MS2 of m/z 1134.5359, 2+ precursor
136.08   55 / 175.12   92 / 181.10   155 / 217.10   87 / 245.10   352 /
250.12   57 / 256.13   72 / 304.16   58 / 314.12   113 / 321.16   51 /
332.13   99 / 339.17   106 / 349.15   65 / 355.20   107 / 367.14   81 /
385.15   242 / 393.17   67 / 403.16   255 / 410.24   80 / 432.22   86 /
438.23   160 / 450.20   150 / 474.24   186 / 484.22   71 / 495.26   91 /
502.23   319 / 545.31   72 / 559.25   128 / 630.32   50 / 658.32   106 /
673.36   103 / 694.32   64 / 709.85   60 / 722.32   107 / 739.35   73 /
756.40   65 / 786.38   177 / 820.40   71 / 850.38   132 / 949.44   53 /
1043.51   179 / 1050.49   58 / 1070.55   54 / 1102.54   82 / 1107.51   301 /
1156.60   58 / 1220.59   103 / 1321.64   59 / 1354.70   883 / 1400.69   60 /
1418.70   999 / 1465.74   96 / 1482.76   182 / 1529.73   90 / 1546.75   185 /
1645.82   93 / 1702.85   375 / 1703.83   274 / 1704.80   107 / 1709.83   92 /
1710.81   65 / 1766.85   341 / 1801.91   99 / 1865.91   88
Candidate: M(+15.99)PSAVGYQPTLGTEM(+15.99)GALQER (98%)
Modifications: oxidation on M1 and oxidation on M15
Bond coverage: 18 of 20
Precursor neutral mass: 2267.057 Da
Identified fragments:
- Y immonium, 136.08
- y1, 175.12
- b2-CH4SO, 181.10
- a2, 217.10
- b2, 245.10
- int PSA, 256.13
- y2, 304.16
- b3-H2O, 314.12
- b3, 332.13
- b4-CH4SO, 339.17
- int GYQ, 349.15
- int PSAV, 355.20
- b4-H2O, 385.15
- b4, 403.16
- y3, 432.22
- b5-CH4SO, 438.23
- a5, 474.24
- b5-H2O, 484.22
- b6-CH4SO, 495.26
- b5, 502.23
- y4, 545.31
- b6, 559.25
- b7-CH4SO, 658.32
- y6, 673.36
- a7, 694.32
- y13^2, 709.85
- b7, 722.32
- y7-CH4SO, 756.40
- b8-CH4SO, 786.38
- y7, 820.40
- b8, 850.38
- y8, 949.44
- y10-CH4SO, 1043.51
- y9, 1050.49
- precursor-CH4SO^2, 1102.54
- y10, 1107.51
- y11-CH4SO, 1156.60
- y11, 1220.59
- y12, 1321.64
- y13-CH4SO, 1354.70
- y13-H2O, 1400.69
- y13, 1418.70
- y14-CH4SO, 1482.76
- y14-NH3, 1529.73
- y14, 1546.75
- y15-CH4SO, 1645.82
- y16-CH4SO, 1702.85
- y15, 1709.83
- y16, 1766.85
- y17-CH4SO, 1801.91
- y17, 1865.91

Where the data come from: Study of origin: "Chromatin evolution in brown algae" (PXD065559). The study surveys histone post-translational modifications across brown algae and an outgroup to trace chromatin evolution. Histones from fertile gametophytes of several species were profiled by mass spectrometry to identify modifications, alongside ChIP-seq and RNA-seq. Sample details: organism: Undaria pinnatifida; medium: Provasoli enriched seawater; extract: acid-extracted histones, in-gel trypsin digest; method: Orbitrap Astral, data-dependent acquisition. Protease: trypsin. MS/MS fragmentation: HCD.